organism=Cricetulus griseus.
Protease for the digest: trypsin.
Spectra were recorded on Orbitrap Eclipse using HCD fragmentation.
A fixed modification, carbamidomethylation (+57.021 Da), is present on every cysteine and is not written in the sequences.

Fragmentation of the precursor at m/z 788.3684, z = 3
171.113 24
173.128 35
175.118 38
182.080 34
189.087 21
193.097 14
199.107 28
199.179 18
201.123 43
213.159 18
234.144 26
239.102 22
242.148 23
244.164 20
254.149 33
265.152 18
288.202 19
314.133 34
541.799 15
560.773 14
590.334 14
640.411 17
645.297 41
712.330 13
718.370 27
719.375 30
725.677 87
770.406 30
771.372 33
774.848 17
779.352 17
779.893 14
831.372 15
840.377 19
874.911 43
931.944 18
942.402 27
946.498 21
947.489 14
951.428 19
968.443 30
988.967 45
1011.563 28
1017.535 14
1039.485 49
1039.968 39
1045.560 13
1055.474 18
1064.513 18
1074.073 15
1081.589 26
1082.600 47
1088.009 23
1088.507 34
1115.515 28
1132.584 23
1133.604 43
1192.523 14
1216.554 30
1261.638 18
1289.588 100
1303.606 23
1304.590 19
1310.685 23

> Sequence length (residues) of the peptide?
Residue count: 20.

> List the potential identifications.
STPTDLSLCVPHLYSCLEDR - 99%

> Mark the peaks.
- 175.118: y1 +R
- 942.402: y7
- 1055.474: y8 +L
- 1192.523: y9 +H
- 1289.588: y10 +P
- 645.297: y10^2+
- 774.848: y12^2+ +CV
- 874.911: y14^2+ +SL
- 988.967: y16^2+ +DL
- 1039.485: y17^2+ +T
- 1088.009: y18^2+ +P
- 725.677: y18^3+
- 189.087: b2 +ST
- 314.133: int PTD
- 1088.507: y18^2+ isotope